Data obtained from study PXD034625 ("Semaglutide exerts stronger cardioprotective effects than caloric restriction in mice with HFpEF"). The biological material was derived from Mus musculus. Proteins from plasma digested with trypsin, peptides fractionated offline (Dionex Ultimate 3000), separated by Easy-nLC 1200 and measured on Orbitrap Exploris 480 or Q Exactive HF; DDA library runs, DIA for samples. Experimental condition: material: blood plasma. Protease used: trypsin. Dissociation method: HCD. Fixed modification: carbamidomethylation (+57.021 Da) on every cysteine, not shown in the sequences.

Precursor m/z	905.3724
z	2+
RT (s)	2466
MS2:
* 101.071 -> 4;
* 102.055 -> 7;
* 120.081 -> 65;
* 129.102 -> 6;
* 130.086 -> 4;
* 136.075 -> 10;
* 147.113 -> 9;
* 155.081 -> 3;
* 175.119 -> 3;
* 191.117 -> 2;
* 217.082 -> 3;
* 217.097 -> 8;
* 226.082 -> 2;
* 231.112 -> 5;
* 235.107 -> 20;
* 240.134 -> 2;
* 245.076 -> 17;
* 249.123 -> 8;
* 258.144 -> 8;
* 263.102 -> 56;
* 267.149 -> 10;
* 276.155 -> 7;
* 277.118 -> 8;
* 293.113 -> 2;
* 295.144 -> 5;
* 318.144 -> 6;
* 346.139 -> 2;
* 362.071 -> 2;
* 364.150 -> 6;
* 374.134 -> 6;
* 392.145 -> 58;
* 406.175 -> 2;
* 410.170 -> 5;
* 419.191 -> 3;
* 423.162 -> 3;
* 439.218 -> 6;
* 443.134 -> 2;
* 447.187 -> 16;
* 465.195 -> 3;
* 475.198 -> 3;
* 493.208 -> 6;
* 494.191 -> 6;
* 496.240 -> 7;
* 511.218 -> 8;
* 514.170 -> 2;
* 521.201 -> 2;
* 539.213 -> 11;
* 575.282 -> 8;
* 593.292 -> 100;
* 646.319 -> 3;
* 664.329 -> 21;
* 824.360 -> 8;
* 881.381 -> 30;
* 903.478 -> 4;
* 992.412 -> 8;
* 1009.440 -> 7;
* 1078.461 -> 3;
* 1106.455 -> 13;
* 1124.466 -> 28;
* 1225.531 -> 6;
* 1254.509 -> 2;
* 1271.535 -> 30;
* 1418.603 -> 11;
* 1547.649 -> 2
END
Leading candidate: FDEFFS(+27.99)QGCAPGYEK - probable, 90%
Mass error: -2.7 ppm | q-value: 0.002 | Neutral mass: 1808.730 Da
Ion assignments:
- 593.292: y5
- 120.081: F immonium
- 392.145: b3
- 263.102: b2
- 881.381: y8
- 1271.535: y11
- 1124.466: y10
- 664.329: y6
- 235.107: a2
- 245.076: DE internal
- 447.187: PGYE internal
- 1106.455: y10-18
- 539.213: b4
- 1418.603: y12
- 136.075: Y immonium
- 267.149: FF-28 internal
- 147.113: y1
- 511.218: a4
- 249.123: EF-28 internal
- 277.118: EF internal
- 258.144: y2-18
- 575.282: y5-18
- 824.360: y7
- 992.412: y9-17
- 276.155: y2
- 102.055: E immonium
- 496.240: y4
- 1009.440: y9
- 129.102: y1-18
- 439.218: y3
- 318.144: PGY internal
- 374.134: b3-18
- 364.150: a3
- 295.144: FF internal
- 410.170: FFS(+27.99) internal
- 130.086: y1-17
- 101.071: Q immonium
- 155.081: PG internal
- 217.082: DE-28 internal
- 646.319: y6-18
- 1547.649: y13
- 1254.509: y11-17
- 521.201: b4-18
- 293.113: YE internal